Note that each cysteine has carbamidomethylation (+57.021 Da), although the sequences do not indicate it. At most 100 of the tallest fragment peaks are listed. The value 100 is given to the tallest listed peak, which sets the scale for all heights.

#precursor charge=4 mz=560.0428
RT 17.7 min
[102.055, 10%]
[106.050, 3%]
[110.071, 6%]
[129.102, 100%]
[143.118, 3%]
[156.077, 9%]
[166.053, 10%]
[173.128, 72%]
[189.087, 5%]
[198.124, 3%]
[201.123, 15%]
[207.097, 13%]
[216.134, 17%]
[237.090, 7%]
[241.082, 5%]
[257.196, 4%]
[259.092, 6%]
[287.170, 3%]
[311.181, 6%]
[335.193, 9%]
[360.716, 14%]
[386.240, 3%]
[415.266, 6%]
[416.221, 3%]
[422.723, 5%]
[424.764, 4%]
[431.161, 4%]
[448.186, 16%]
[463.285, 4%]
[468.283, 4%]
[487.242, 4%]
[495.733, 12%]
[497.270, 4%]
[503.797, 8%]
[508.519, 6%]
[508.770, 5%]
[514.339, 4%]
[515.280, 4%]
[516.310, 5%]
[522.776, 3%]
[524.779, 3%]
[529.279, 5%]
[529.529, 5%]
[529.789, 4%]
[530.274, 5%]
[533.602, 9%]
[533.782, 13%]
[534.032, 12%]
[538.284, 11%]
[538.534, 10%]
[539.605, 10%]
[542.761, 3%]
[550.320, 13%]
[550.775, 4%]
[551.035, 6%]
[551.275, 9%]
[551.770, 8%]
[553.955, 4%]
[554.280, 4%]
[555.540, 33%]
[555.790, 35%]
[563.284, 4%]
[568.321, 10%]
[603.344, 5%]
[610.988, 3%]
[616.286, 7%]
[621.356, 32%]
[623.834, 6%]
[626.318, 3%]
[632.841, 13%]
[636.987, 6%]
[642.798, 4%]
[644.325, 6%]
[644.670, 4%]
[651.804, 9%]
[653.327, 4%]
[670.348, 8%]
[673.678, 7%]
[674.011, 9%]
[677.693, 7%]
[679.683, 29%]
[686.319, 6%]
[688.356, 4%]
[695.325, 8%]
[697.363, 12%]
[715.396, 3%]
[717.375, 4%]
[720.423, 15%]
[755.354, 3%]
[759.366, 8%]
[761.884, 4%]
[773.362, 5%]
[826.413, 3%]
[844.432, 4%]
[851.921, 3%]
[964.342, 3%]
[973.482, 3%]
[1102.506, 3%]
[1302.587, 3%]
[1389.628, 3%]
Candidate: SLKKEEEEEEASKVASKKTS
P(correct): 0.99
Not ruled out: none
Modified residues: none
Elemental formula: C93H161N25O38
Precursor mass error: -0.6 ppm
Cleavages seen: 18 of 19
From protein: Alpha-internexin (INA, Q16352)
Taxon: Homo sapiens
Precursor neutral mass: 2236.142 Da
Peptide ends: one end was not made by the enzyme
Peak labels: 102.055 is E immonium | 106.050 is y1 | 173.128 is a2 | 189.087 is y2-H2O | 198.124 is internal-SK-H2O | 201.123 is b2 | 207.097 is y2 | 216.134 is internal-SK | 241.082 is internal-EE-H2O | 257.196 is internal-KK | 259.092 is internal-EE | 287.170 is internal-ASK | 311.181 is y6^2+ | 335.193 is y3 | 360.716 is y7^2+ | 386.240 is internal-KKE | 415.266 is internal-ASKK | 422.723 is b7^2+ | 424.764 is y8^2+ | 463.285 is y4 | 468.283 is y9^2+ | 487.242 is b8^2+ | 503.797 is y10^2+ | 515.280 is internal-KKEE | 538.284 is y19^4+ | 538.534 is y19^4+ isotope | 539.605 is b14^3+ | 542.761 is b9-H2O^2+ | 550.320 is y5 | 551.275 is y15^3+ | 551.770 is b9^2+ | 555.540 is prec-H2O^4+ | 555.790 is prec-NH3^4+ | 563.284 is b15^3+ | 568.321 is y11^2+ | 603.344 is y6-H2O | 616.286 is b10^2+ | 621.356 is y6 | 623.834 is y12-H2O^2+ | 632.841 is y12^2+ | 636.987 is y17^3+ | 642.798 is b11-H2O^2+ | 651.804 is b11^2+ | 677.693 is b18^3+ | 679.683 is y18^3+ | 686.319 is b12-H2O^2+ | 688.356 is y13-H2O^2+ | 695.325 is b12^2+ | 697.363 is y13^2+ | 715.396 is b6 | 717.375 is y19^3+ | 720.423 is y7 | 759.366 is b13^2+ | 761.884 is y14^2+ | 826.413 is y15^2+ | 844.432 is b7 | 973.482 is b8 | 1302.587 is b11 | 1389.628 is b12

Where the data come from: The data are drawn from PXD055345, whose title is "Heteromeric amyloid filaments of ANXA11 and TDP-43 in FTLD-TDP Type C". The sample was sourced from Homo sapiens. Conditions of this sample: material: prefrontal cortex, sarkosyl-insoluble filament extract; clinical group: FTLD-TDP type C; extract: sarkosyl-insoluble, chymotrypsin digest; fraction: 1. For digestion, chymotrypsin was used. Fragmentation: HCD; instrument: Q Exactive Plus.